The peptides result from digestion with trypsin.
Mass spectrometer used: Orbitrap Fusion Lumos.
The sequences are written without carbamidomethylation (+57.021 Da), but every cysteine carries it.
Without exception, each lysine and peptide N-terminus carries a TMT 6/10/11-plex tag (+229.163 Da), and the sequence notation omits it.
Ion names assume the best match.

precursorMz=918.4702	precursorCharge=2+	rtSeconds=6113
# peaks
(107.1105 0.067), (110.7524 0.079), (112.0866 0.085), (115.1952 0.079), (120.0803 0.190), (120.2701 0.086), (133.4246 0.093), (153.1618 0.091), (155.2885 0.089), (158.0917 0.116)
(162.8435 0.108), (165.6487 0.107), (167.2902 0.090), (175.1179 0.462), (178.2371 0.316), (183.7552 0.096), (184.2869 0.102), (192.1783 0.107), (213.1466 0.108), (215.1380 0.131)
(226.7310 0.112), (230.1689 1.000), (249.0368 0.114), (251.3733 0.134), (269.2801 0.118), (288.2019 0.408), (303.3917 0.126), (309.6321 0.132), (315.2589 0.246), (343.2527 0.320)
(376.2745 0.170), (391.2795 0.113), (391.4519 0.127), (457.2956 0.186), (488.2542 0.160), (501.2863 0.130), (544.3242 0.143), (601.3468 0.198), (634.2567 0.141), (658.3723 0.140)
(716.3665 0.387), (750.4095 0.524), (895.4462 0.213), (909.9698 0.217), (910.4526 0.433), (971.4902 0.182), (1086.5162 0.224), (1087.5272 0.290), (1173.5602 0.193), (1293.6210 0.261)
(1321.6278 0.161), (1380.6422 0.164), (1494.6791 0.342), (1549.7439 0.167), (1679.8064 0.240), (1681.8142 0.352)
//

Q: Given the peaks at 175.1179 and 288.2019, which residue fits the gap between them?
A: Gap 113.0840: leucine or isoleucine (L/I), residue mass 113.0841.

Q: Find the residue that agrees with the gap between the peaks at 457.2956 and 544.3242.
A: The separation is 87.0286, consistent with serine (S) at residue mass 87.0320.

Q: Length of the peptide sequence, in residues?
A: Number of residues: 15.

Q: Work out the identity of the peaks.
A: [(112.0866, "immonium R-NH3"), (120.0803, "immonium F"), (158.0917, "y1-NH3"), (175.1179, "y1"), (230.1689, "tag ion"), (288.2019, "y2"), (315.2589, "a1"), (343.2527, "b1"), (457.2956, "b2"), (544.3242, "b3"), (601.3468, "b4"), (658.3723, "b5"), (750.4095, "y6"), (971.4902, "b8"), (1086.5162, "b9"), (1087.5272, "b9 iso1"), (1173.5602, "b10")]

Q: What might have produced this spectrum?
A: LNSGGPSEDSFVEIR
Estimated probability: 0.99
Other possibilities: none in contention

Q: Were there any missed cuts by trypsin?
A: Count: 0.